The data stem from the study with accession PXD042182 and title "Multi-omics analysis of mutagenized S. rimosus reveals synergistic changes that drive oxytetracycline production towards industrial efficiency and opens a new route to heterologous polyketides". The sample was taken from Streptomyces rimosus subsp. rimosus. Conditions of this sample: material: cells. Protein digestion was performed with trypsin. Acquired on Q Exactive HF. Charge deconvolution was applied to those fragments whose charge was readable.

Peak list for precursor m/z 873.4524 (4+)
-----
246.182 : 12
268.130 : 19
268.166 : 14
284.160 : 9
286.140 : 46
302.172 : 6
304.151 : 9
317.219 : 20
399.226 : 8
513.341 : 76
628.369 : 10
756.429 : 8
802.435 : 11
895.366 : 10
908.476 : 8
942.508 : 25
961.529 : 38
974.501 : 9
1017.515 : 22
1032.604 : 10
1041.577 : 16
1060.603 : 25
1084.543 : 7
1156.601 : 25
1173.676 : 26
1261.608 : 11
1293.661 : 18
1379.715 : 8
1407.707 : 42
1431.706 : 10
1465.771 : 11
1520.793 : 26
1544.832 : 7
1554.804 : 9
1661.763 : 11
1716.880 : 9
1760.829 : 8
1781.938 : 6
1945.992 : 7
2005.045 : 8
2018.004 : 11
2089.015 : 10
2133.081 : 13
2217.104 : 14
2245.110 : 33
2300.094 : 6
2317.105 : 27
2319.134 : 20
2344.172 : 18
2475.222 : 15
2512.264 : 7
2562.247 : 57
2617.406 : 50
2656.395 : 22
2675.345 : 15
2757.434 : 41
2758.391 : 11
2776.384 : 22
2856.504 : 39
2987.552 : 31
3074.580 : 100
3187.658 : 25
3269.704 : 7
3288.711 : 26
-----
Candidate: TTTLSMVTGLLRPDAGQVEIGGHDVWQDPVAVK
Est. probability: 99%
Close rivals: n/a
Modifications: none | Calculated mass: 3489.7926 Da | Backbone bonds with an ion: 19 of 32 | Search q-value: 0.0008 | Protein's organism: Streptomyces rimosus | Order taken from the database: G9-R12, P13-E19, P29-V30, V32-K33
Matched peaks:
-----
246.182 : 12 "y(2)"
268.130 : 19 "unknown"
268.166 : 14 "internal-PVA"
284.160 : 9 "internal-TLS-H2O"
286.140 : 46 "b(3)-H2O"
302.172 : 6 "internal-TLS"
304.151 : 9 "b(3)"
317.219 : 20 "y(3)"
399.226 : 8 "b(4)-H2O"
513.341 : 76 "y(5)"
628.369 : 10 "y(6)"
756.429 : 8 "y(7)"
802.435 : 11 "unknown"
895.366 : 10 "unknown"
908.476 : 8 "unknown"
942.508 : 25 "y(8)"
961.529 : 38 "unknown"
974.501 : 9 "unknown"
1017.515 : 22 "unknown"
1032.604 : 10 "unknown"
1041.577 : 16 "y(9)"
1060.603 : 25 "unknown"
1084.543 : 7 "unknown"
1156.601 : 25 "y(10)"
1173.676 : 26 "unknown"
1261.608 : 11 "unknown"
1293.661 : 18 "y(11)"
1379.715 : 8 "unknown"
1407.707 : 42 "y(13)"
1431.706 : 10 "unknown"
1465.771 : 11 "unknown"
1520.793 : 26 "y(14)"
1544.832 : 7 "unknown"
1554.804 : 9 "unknown"
1661.763 : 11 "unknown"
1716.880 : 9 "unknown"
1760.829 : 8 "unknown"
1781.938 : 6 "unknown"
1945.992 : 7 "unknown"
2005.045 : 8 "unknown"
2018.004 : 11 "unknown"
2089.015 : 10 "unknown"
2133.081 : 13 "unknown"
2217.104 : 14 "y(21)"
2245.110 : 33 "unknown"
2300.094 : 6 "unknown"
2317.105 : 27 "unknown"
2319.134 : 20 "unknown"
2344.172 : 18 "unknown"
2475.222 : 15 "unknown"
2512.264 : 7 "unknown"
2562.247 : 57 "unknown"
2617.406 : 50 "unknown"
2656.395 : 22 "y(25)"
2675.345 : 15 "unknown"
2757.434 : 41 "y(26)"
2758.391 : 11 "unknown"
2776.384 : 22 "unknown"
2856.504 : 39 "y(27)"
2987.552 : 31 "y(28)"
3074.580 : 100 "y(29)"
3187.658 : 25 "y(30)"
3269.704 : 7 "unknown"
3288.711 : 26 "y(31)"
-----